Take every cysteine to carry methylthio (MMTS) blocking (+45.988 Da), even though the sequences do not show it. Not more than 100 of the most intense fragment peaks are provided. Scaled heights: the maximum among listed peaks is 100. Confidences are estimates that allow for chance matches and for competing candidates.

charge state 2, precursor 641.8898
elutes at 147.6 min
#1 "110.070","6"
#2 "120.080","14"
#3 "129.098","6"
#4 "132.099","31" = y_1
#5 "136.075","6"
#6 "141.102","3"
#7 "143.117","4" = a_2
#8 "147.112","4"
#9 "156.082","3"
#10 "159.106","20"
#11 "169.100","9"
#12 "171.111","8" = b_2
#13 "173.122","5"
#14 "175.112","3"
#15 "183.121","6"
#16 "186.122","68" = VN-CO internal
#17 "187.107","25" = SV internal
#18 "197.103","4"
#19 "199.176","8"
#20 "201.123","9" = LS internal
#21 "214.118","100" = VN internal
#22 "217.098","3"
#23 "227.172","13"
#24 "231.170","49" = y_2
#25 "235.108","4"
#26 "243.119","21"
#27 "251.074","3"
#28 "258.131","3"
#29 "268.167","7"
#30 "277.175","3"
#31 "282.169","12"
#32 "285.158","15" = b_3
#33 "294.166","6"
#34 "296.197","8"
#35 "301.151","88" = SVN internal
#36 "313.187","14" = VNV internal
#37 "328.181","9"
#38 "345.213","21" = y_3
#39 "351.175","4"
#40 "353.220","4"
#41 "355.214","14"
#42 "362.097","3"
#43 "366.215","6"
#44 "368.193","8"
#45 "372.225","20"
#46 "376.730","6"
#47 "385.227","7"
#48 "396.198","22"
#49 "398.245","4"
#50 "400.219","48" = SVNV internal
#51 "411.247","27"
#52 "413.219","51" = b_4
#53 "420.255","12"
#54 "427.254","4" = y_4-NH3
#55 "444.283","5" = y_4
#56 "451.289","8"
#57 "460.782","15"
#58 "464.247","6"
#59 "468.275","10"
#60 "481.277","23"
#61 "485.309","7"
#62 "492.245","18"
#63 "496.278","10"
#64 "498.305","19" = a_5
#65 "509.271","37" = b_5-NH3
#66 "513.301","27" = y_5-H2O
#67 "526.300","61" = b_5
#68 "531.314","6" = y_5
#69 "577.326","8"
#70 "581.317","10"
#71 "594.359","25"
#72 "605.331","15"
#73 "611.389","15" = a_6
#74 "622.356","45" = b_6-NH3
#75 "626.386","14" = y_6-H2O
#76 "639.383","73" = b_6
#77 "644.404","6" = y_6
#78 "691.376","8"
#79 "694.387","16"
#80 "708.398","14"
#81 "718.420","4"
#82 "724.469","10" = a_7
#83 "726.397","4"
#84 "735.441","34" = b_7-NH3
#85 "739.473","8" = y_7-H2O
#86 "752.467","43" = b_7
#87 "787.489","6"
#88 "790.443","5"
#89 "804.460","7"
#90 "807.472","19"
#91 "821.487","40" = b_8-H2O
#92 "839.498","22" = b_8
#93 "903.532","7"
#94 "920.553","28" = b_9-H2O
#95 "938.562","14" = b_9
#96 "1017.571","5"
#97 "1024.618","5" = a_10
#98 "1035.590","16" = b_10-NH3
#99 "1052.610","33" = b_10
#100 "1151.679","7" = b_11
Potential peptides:
- LGNQLLLSVNVL	0.99
Modifications: none; Calculated mass: 1281.7656 Da; Explained intensity: 66%; Protein match: GLOBIN domain-containing protein (HPBE_LOCUS8958, A0A183FNA3); Protein positions: 85-96; Species: Heligmosomoides polygyrus; Stretches of unproven order: L1-G2

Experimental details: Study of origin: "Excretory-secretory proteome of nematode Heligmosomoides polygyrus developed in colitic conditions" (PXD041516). Biological source: Heligmosomoides polygyrus bakeri. Sample details: material: excretory-secretory products; time: L4 stage (6 days post infection). The peptides come from proteins digested with trypsin. Data acquired on LTQ Orbitrap Elite.